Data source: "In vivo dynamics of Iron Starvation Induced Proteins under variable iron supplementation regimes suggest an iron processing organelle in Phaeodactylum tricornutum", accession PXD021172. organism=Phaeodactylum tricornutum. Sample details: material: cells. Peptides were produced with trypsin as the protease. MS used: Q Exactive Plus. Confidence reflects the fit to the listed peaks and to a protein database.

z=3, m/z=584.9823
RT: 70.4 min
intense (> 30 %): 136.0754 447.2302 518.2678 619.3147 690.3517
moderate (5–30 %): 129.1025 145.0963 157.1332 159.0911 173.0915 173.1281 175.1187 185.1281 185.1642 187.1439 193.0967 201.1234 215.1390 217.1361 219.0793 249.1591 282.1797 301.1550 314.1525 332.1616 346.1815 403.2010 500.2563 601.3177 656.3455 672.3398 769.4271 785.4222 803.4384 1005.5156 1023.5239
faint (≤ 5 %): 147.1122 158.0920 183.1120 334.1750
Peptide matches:
  ISM[Oxidation]LAVVGYIATATGNR (99%)
Modified residues: oxidation on M3
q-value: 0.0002
Neutral mass: 1751.925 Da
Stretches of unproven order: I1-S2, M3-V7, G8-Y9, G15-N16
Annotated peaks:
ion	m/z
imm(Y)	136.0754
internal AT-28	145.0963
internal LA-28	157.1332
y1-17	158.0920
internal AT	173.0915
a2	173.1281
y1	175.1187
b2-18	183.1120
internal LA	185.1281
b2	201.1234
y6-18^2	301.1550
internal M[Oxidation]LA	332.1616
internal GYI	334.1750
y3	346.1815
y4	447.2302
y5-18	500.2563
y5	518.2678
y6	619.3147
y7-18	672.3398
y7	690.3517
b8-18	769.4271
y8-18	785.4222
y8	803.4384
y10-18	1005.5156
y10	1023.5239